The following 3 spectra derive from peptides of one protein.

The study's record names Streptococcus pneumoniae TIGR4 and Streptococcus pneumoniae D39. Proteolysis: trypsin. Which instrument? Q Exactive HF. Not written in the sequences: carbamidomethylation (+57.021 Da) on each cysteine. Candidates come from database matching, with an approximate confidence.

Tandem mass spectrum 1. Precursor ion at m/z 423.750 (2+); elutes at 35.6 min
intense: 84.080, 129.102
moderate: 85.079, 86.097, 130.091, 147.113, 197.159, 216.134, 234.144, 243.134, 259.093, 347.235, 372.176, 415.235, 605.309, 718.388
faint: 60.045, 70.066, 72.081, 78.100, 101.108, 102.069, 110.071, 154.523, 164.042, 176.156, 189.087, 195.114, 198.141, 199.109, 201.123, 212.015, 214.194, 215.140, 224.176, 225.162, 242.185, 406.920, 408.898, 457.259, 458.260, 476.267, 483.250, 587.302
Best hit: KLEEISK (99%)
Peaks accounted for: 147.113 is y1, 234.144 is y2, 347.235 is y3, 476.267 is y4, 605.309 is y5, 718.388 is y6, 242.185 is b2, 129.102 is y1-18, 216.134 is y2-18, 458.260 is y4-18, 587.302 is y5-18, 224.176 is b2-18, 225.162 is b2-17, 483.250 is b4-17, 101.108 is a1, 214.194 is a2, 415.235 is precursor-17^2, 372.176 is int. LEE, 60.045 is imm. S, 84.080 is imm. K-17, 86.097 is imm. L/I

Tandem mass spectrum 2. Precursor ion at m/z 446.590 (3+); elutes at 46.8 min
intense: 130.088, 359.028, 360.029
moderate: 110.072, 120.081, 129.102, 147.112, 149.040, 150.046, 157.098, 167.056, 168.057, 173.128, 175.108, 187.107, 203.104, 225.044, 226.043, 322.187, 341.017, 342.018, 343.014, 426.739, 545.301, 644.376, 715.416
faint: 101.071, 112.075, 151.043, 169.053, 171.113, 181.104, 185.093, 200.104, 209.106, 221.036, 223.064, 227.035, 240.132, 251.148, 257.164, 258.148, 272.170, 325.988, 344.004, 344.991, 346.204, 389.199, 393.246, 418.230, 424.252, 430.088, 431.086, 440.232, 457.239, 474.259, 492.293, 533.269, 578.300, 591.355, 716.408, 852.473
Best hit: TTVALHAVAQAQK (99%)
Peaks accounted for: 147.112 is y1, 346.204 is y3, 474.259 is y4, 545.301 is y5, 644.376 is y6, 715.416 is y7, 852.473 is y8, 426.739 is y8^2, 203.104 is b2, 129.102 is y1-18, 130.088 is y1-17, 258.148 is y2-17, 457.239 is y4-17, 418.230 is y8-17^2, 185.093 is b2-18, 175.108 is a2, 322.187 is int. ALH, 101.071 is imm. Q, 110.072 is imm. H

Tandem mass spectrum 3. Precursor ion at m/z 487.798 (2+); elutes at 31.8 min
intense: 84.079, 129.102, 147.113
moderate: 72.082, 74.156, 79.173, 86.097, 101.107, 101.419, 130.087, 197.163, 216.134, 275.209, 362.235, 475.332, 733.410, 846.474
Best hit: KLEEISKK (99%)
Peaks accounted for: 147.113 is y1, 275.209 is y2, 362.235 is y3, 475.332 is y4, 733.410 is y6, 129.102 is y1-18, 130.087 is y1-17, 101.107 is a1, 86.097 is imm. L/I

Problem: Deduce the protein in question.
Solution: Protein RecA (recA, Q04IM6, Streptococcus pneumoniae).

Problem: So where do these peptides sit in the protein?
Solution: KLEEISK (7-13), KLEEISKK (7-14), TTVALHAVAQAQK (86-98).

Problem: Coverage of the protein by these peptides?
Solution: Coverage by residue: 21 of 388 (5%).